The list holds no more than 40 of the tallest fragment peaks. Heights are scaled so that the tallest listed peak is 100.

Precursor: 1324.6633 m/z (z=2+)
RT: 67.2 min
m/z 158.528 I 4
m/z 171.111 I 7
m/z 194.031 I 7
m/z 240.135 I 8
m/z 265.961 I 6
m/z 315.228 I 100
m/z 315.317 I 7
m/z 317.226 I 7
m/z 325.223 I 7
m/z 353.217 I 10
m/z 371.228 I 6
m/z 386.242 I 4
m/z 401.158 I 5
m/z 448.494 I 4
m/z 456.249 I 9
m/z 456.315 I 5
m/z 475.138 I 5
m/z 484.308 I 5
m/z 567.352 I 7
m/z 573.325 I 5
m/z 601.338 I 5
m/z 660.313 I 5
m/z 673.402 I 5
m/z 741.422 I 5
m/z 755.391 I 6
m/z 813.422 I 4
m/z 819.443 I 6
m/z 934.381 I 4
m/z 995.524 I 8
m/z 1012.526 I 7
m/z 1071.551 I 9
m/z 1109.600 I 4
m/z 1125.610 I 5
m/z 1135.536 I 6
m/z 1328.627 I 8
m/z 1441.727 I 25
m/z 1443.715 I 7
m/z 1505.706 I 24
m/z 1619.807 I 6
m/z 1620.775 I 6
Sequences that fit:
#1 LGSIIQETTSIPC[+57.0215]ISNDM[+15.9949]VGEVLR (fairly confident)
Mods: carbamidomethylation on C13 and oxidation on M18
Calculated mass: 2647.3197 Da
Bonds covered: 8 of 23
Source protein: Nucleolar protein 56 (CHLRE_12g525200v5, A0A2K3D4E7)
Order taken from the database: L1-G2, S3-I4, Q6-E7, T8-I11, P12-I14, S15-D17, M18-V19, G20-R24
Labelled peaks:
| m/z | ion |
|---|---|
| 573.33 | y5 |
| 819.44 | y7 |
| 1135.54 | y10 |
| 1505.71 | y13 |
| 171.11 | b2 |
| 371.23 | b4 |
| 484.31 | b5 |
| 741.42 | b7 |
| 240.14 | b3-H2O |
| 353.22 | b4-H2O |
| 1012.53 | b10-H2O |
| 1125.61 | b11-H2O |
| 456.32 | a5 |

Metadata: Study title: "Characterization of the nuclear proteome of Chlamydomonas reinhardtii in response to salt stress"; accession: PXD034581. The origin of the sample is Chlamydomonas reinhardtii. Recorded for this sample: strain: CC-503 cw92 mt+; material: cells; extract: nuclear proteins; medium: TAP medium; time: 24 h. Protease: trypsin. Measurements were performed with maXis as the instrument.